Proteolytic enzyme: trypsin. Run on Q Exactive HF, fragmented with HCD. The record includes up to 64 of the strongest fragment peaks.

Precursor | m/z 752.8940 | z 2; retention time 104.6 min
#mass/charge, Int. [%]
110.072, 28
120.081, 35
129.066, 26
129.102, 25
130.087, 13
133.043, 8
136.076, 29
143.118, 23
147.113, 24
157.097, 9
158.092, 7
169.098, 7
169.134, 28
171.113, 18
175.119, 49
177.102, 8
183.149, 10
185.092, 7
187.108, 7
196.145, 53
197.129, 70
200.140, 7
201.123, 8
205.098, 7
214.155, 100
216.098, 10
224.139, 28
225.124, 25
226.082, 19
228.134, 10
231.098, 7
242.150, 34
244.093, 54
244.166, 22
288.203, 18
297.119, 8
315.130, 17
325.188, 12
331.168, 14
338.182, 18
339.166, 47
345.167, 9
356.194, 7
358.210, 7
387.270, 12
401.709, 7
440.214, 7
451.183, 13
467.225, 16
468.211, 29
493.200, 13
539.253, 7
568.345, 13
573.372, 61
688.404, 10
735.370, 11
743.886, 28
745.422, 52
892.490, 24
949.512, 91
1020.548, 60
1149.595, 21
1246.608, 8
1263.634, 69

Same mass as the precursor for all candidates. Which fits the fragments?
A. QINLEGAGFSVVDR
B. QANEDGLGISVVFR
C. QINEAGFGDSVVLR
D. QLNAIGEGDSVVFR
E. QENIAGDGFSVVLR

Select C (QINEAGFGDSVVLR).

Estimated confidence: 99%
Matched peaks:
y1: 175.119
y2: 288.203
y3: 387.270
y5: 573.372
y6: 688.404
y7: 745.422
y8: 892.490
y9: 949.512
y10: 1020.548
y11: 1149.595
y12: 1263.634
b2: 242.150
b3: 356.194
y1-NH3: 158.092
y12-NH3: 1246.608
b2-H2O: 224.139
b2-NH3: 225.124
b3-H2O: 338.182
b3-NH3: 339.166
b4-H2O: 467.225
b4-NH3: 468.211
a2: 214.155
precursor-H2O++: 743.886
AG internal: 129.066
SV-H2O internal: 169.098
GF-CO internal: 177.102
SV internal: 187.108
IN-CO internal: 200.140
GF internal: 205.098
NE-CO internal: 216.098
NE-H2O internal: 226.082
IN internal: 228.134
NE internal: 244.093
NEA-H2O internal: 297.119
NEA internal: 315.130
immonium F: 120.081